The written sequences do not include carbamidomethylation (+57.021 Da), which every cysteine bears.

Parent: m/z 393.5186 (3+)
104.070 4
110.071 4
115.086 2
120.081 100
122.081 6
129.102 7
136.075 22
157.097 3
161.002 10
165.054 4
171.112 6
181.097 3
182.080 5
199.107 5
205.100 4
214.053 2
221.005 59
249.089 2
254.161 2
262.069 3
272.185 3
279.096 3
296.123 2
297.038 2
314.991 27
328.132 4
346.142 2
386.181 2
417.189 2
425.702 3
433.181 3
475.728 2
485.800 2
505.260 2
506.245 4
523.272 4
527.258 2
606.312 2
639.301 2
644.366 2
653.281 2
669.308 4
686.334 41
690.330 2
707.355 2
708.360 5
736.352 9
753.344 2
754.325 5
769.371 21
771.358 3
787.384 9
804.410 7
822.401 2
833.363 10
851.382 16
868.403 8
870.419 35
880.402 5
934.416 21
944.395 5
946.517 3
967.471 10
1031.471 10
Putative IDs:
1. FPTM(ox)PRHNY | 99%
PTMs: oxidation on M4 | Formula: C53H75N15O14S | Calculated monoisotopic mass: 1177.5339 Da | Precursor mass error: +0.1 ppm | Matched intensity: 58% | Order not fixed by the main ion series: P5-R6
Fragment ions:
104.070 4 unassigned
110.071 4 imm(H)
115.086 2 unassigned
120.081 100 imm(F)
122.081 6 unassigned
129.102 7 unassigned
136.075 22 imm(Y)
157.097 3 unassigned
161.002 10 unassigned
165.054 4 unassigned
171.112 6 internal PT-CO
181.097 3 internal PT-H2O
182.080 5 y1
199.107 5 internal PT
205.100 4 unassigned
214.053 2 unassigned
221.005 59 unassigned
249.089 2 internal TM(ox)
254.161 2 internal PR
262.069 3 unassigned
272.185 3 unassigned
279.096 3 y2-NH3
296.123 2 y2
297.038 2 unassigned
314.991 27 unassigned
328.132 4 internal PTM(ox)-H2O
346.142 2 internal PTM(ox)
386.181 2 unassigned
417.189 2 y6(2+)
425.702 3 unassigned
433.181 3 y3
475.728 2 unassigned
485.800 2 unassigned
505.260 2 internal PRHN
506.245 4 unassigned
523.272 4 unassigned
527.258 2 unassigned
606.312 2 unassigned
639.301 2 unassigned
644.366 2 unassigned
653.281 2 unassigned
669.308 4 y5-NH3
686.334 41 y5
690.330 2 unassigned
707.355 2 unassigned
708.360 5 unassigned
736.352 9 internal PTM(ox)PRH
753.344 2 unassigned
754.325 5 unassigned
769.371 21 y6-CH4SO
771.358 3 unassigned
787.384 9 unassigned
804.410 7 unassigned
822.401 2 unassigned
833.363 10 y6
851.382 16 unassigned
868.403 8 unassigned
870.419 35 y7-CH4SO
880.402 5 unassigned
934.416 21 y7
944.395 5 unassigned
946.517 3 unassigned
967.471 10 y8-CH4SO
1031.471 10 y8

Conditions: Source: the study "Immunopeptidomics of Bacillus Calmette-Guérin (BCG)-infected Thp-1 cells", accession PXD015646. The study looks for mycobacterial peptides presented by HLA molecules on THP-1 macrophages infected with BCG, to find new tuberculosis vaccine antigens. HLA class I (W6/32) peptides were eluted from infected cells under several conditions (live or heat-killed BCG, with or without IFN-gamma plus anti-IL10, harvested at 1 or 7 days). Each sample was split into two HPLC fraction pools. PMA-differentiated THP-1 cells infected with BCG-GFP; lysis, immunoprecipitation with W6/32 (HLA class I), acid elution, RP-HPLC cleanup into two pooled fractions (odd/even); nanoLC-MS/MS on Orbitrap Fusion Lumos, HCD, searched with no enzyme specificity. Enzyme: none (no digestion step). The mass spectrometer was Orbitrap Fusion Lumos.